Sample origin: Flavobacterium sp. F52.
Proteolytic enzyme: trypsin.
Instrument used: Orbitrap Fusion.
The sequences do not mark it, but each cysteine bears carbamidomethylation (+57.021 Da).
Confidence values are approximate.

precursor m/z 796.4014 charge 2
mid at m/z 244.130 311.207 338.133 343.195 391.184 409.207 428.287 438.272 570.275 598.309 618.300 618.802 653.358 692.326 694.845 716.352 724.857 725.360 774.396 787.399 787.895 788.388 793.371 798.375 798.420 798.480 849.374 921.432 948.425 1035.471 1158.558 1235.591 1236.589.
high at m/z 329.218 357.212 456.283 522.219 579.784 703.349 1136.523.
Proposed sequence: SVGIVTNQTGIMEDK
Estimated confidence: very high, 99%
Mods: none
Calculated monoisotopic mass: 1590.7923 Da
Share of listed intensity explained: 64%
Cleavages seen: 10 of 14
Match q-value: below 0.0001
Fragment assignments: y3 at 391.184, y4 at 522.219, y6 at 692.326, y7 at 793.371, y8 at 921.432, y9 at 1035.471, y10 at 1136.523, y11 at 1235.591, y11++ at 618.300, y13++ at 703.349, b3 at 244.130, b4 at 357.212, b5 at 456.283, y13-NH3++ at 694.845, b5-H2O at 438.272, b7-H2O at 653.358, a4 at 329.218, a5 at 428.287, precursor-H2O++ at 787.399, precursor-NH3++ at 787.895, y11++ isotope at 618.802